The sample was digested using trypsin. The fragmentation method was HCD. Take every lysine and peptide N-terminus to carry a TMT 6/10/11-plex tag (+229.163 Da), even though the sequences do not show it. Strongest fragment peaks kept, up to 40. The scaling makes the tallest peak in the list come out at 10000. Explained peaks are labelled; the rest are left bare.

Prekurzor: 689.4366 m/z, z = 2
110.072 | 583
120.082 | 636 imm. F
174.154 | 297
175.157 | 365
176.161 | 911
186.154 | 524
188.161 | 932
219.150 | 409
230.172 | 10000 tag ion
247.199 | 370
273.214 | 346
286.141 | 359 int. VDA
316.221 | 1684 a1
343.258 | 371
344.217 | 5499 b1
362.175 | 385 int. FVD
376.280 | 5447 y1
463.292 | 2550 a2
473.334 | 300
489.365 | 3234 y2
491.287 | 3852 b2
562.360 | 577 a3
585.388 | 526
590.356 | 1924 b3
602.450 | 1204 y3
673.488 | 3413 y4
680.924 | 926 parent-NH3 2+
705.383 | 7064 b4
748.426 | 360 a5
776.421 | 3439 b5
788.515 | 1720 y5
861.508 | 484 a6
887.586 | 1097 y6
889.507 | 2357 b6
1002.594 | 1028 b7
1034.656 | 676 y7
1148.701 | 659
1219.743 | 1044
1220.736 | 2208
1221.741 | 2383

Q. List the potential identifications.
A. NFVDAIIK (prob. 99%)

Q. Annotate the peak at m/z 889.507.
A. It is b6 at m/z 889.507: the first 6 residues (NFVDAI), charge 1+.

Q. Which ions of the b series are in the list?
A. b1, b2, b3, b4, b5, b6 and b7.